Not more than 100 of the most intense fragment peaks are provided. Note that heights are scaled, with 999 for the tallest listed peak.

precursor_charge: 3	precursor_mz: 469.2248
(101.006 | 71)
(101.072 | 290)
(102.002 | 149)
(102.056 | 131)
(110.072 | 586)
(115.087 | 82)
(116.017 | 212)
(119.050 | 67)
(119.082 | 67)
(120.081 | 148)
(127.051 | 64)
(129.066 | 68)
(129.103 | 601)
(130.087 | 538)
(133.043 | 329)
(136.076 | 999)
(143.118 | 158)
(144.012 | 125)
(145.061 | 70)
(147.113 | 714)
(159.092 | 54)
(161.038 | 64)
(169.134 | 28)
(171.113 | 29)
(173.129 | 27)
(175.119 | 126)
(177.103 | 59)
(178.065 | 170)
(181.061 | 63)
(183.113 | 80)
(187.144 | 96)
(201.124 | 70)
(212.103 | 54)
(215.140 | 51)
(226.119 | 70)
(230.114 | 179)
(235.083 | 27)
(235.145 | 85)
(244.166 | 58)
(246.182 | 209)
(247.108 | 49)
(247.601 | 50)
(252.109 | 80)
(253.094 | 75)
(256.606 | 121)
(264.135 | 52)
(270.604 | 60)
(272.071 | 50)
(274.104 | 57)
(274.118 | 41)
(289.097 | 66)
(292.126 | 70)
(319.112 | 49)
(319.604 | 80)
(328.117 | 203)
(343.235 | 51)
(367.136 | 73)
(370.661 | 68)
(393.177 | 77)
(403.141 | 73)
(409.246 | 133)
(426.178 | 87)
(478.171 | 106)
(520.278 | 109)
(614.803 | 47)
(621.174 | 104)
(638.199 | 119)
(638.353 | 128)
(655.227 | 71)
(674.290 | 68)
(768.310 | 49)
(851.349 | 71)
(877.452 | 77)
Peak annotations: y1 +K = 147.11, y2 +V = 246.18, y3 +Y = 409.25, y5 +TQ = 638.35, b2 +C(cam)Q = 289.10, b3 +N = 403.14, b4^2 +H = 270.60, b5 +D = 655.23, b5^2 = 328.12, b6 +L = 768.31, y1-H2O = 129.10, y1-NH3 = 130.09, y4-NH3 = 520.28, y10-NH3^2 = 614.80, b2-NH3 = 272.07, b5-NH3 = 638.20, b5-H2O^2 = 319.11, b5-NH3^2 = 319.60, b7-H2O = 851.35, b7-H2O^2 = 426.18, a1 = 133.04, internal LT-CO = 187.14, internal TQ-H2O = 212.10, internal LT = 215.14, internal TQ = 230.11, internal NH = 252.11, internal HD = 253.09, internal NHD = 367.14, internal TQY = 393.18, imm. Q = 101.07, imm. H = 110.07, imm. Y = 136.08
Call: C(cam)QNHDLTQYVK
Probability correct: 99%
Competing matches: n/a
Formula: C59H92N18O20S; Precursor error: +5.0 ppm; Share of listed intensity explained: 66%; Backbone bonds with an ion: 8 of 10; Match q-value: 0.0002; Protein match: lysozyme (LYZ, F7CU94); Species: Equus caballus; Neutral mass: 1404.653 Da; Order taken from the database: C1-Q2, T7-Q8

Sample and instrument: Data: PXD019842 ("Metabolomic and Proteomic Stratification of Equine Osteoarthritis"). Organism(s): Equus caballus. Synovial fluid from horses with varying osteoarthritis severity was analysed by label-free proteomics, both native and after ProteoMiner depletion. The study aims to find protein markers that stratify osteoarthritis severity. Sample details: material: synovial fluid; extract: ProteoMiner depleted. Protease: trypsin. Instrument for these spectra: Q Exactive.